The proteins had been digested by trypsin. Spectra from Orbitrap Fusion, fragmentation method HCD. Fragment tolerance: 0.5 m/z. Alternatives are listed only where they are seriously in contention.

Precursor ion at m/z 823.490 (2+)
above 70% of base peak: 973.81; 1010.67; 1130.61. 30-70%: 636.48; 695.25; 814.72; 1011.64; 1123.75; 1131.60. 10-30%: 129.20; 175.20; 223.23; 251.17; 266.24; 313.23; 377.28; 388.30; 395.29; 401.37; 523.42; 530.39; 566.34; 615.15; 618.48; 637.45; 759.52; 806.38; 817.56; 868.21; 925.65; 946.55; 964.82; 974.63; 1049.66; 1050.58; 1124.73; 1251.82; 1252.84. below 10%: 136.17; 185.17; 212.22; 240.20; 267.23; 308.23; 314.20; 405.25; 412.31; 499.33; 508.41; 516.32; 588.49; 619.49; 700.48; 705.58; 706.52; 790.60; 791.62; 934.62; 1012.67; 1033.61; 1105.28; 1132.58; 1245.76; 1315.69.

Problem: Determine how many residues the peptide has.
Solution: 14 residues in total.

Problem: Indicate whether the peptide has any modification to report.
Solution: No, none.

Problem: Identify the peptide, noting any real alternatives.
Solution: KEHKLPNVALDLLR
Chance of being right: 0.99

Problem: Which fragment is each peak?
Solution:
175.20 → y1
240.20 → b2-H2O
377.28 → b3-H2O
395.29 → b3
401.37 → y3
499.33 → y4-NH3
516.32 → y4
523.42 → b4
618.48 → b5-H2O
636.48 → b5
637.45 → b5 isotope
695.25 → y12²⁺
700.48 → y6
705.58 → a6
759.52 → y13²⁺
814.72 → precursor-H2O²⁺
946.55 → b8
1010.67 → y9
1011.64 → y9 isotope
1123.75 → y10
1124.73 → y10 isotope
1130.61 → b10
1131.60 → b10 isotope
1245.76 → b11
1251.82 → y11
1252.84 → y11 isotope

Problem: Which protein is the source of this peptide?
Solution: Myb-binding protein 1A (Mybbp1a, Q7TPV4), residues 258 to 271.

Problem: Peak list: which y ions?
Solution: y1, y3, y4, y6, y9, y10, y11, y12 and y13.